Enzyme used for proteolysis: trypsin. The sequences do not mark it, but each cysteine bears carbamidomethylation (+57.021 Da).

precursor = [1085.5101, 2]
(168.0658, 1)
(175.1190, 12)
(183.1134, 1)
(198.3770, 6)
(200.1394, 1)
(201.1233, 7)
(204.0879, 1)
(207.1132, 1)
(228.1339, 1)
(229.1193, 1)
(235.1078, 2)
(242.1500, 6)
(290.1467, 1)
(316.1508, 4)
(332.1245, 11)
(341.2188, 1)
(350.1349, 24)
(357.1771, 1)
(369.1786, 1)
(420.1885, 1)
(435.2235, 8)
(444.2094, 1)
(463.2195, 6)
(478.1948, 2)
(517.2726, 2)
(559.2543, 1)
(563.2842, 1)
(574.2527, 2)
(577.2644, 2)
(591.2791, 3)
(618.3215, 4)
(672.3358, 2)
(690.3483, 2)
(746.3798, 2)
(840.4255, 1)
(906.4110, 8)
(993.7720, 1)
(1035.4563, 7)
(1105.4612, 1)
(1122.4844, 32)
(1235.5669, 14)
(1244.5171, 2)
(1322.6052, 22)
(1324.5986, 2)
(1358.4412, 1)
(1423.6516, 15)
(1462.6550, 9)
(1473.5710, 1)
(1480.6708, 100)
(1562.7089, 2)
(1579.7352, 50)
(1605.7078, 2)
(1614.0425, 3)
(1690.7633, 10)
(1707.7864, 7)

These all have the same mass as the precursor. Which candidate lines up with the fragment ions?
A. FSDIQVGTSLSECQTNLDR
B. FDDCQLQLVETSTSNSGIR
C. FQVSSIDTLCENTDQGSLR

It is A, FSDIQVGTSLSECQTNLDR.

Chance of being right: 99%
Fragment annotation: 1480.6708 = y13; 1579.7352 = y14; 1122.4844 = y9; 350.1349 = b3; 1322.6052 = y11; 1423.6516 = y12; 1235.5669 = y10; 175.1190 = y1; 332.1245 = b3-H2O; 1690.7633 = y15-NH3; 1462.6550 = y13-H2O; 435.2235 = a4; 906.4110 = y7; 1707.7864 = y15; 201.1233 = SL internal; 1035.4563 = y8; 463.2195 = b4; 242.1500 = IQ internal; 618.3215 = y5; 316.1508 = SDI internal; 591.2791 = b5; 1562.7089 = y14-NH3; 746.3798 = y6; 690.3483 = b6; 517.2726 = y4; 672.3358 = b6-H2O; 574.2527 = b5-NH3; 235.1078 = b2; 444.2094 = SDIQ internal; 207.1132 = a2; 1105.4612 = y9-NH3; 357.1771 = DIQ internal; 229.1193 = DI internal; 228.1339 = QV internal; 290.1467 = y2; 200.1394 = QV-CO internal; 341.2188 = IQV internal; 183.1134 = SL-H2O internal; 563.2842 = a5